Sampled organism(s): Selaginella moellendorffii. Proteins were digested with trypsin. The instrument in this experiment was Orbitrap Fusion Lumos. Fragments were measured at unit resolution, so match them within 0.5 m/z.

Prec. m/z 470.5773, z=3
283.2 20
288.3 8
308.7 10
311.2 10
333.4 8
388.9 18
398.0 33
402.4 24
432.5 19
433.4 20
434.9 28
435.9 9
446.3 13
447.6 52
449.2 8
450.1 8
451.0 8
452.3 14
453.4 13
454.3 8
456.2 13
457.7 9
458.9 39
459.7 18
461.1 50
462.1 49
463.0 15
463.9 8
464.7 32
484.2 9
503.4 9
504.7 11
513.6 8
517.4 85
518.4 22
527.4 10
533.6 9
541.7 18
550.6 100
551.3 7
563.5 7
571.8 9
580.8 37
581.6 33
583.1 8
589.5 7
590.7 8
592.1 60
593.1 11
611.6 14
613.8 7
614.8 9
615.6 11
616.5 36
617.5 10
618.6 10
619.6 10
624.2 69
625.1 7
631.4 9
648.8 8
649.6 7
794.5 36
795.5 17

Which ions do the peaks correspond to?
288.3 -> y(2), 308.7 -> y(5)^2, 311.2 -> b(2), 333.4 -> b(5)^2, 398.0 -> b(6)^2, 402.4 -> y(3), 447.6 -> b(7)^2, 449.2 -> b(3)-H2O, 464.7 -> p-H2O^3, 517.4 -> y(4), 518.4 -> y(4) isotope, 550.6 -> y(9)^2, 616.5 -> y(5), 617.5 -> y(5) isotope, 624.2 -> y(10)^2, 794.5 -> b(6), 795.5 -> b(6) isotope

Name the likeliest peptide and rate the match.
  YFRPTEVDNLR - very high

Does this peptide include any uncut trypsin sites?
Missed sites: 0.

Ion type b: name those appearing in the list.
b2, b5, b6 and b7.